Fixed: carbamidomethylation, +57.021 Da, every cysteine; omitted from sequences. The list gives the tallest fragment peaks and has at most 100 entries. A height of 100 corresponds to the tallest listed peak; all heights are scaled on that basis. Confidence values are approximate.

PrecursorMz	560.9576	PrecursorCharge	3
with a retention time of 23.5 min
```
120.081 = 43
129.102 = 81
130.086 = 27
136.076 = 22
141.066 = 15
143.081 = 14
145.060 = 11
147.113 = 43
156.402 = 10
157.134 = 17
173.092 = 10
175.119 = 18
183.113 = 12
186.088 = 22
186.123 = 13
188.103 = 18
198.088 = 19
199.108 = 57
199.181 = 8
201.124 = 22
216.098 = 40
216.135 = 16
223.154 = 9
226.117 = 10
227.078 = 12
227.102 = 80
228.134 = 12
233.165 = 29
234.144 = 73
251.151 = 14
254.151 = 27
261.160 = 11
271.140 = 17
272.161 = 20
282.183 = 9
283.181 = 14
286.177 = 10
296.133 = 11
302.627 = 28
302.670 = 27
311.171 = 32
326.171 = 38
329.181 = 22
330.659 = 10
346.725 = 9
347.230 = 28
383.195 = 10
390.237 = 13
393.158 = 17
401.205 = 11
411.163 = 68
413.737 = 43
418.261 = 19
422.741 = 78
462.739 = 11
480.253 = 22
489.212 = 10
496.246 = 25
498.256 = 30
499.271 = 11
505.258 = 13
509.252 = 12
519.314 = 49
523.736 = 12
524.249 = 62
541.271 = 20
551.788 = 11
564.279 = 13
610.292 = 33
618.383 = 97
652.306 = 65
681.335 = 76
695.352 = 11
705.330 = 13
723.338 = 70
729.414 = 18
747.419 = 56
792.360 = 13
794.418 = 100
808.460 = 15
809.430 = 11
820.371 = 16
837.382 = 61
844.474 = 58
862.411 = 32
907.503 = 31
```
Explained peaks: [(147.113, "y1+ +K"), (234.144, "y2+ +S"), (347.230, "y3+ +I"), (418.261, "y4+ +A"), (519.314, "y5+ +T"), (618.383, "y6+ +V"), (747.419, "y7+ +E"), (844.474, "y8+ +P"), (422.741, "y8++"), (411.163, "b4+"), (524.249, "b5+ +I"), (652.306, "b6+ +Q"), (723.338, "b7+ +A"), (837.382, "b8+ +N"), (129.102, "y1-H2O+"), (130.086, "y1-NH3+"), (216.135, "y2-H2O+"), (201.124, "y4-NH3++"), (251.151, "y5-H2O++"), (729.414, "y7-H2O+"), (413.737, "y8-H2O++"), (393.158, "b4-H2O+"), (705.330, "b7-H2O+"), (820.371, "b8-NH3+"), (523.736, "b10-NH3++"), (145.060, "a2+"), (173.092, "int(TA)"), (186.088, "int(AN)"), (199.108, "int(PE-CO)"), (227.102, "int(PE)"), (254.151, "int(VTA-H2O)"), (272.161, "int(VTA)"), (286.177, "int(TAI)"), (296.133, "int(GTH)"), (326.171, "int(PEV)"), (401.205, "int(EVTA)"), (480.253, "int(THIQ)"), (498.256, "int(PEVTA)")]
Best match: DGTHIQANPEVTAISK 99%
Modified residues: none; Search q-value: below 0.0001; From protein: Ubiquitin protein ligase BRE1 (EmuJ_000836300, A0A068YBV6); Location: 76-91; Protein's organism: Echinococcus multilocularis; Precursor neutral mass: 1679.851 Da
Further peaks fit a co-eluting peptide: NTILATGGYGR (2+), giving y1+ 175.119, b2+ 216.098, b3+ 329.181, y6+ 610.292, y7+ 681.335, y8+ 794.418, y9+ 907.503

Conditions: Sample species: Echinococcus multilocularis. The sample: material: metacestode vesicle tissue; method: nanoLC C18, Q Exactive, data-dependent label-free. The proteins had been digested by trypsin. Which fragmentation method? HCD.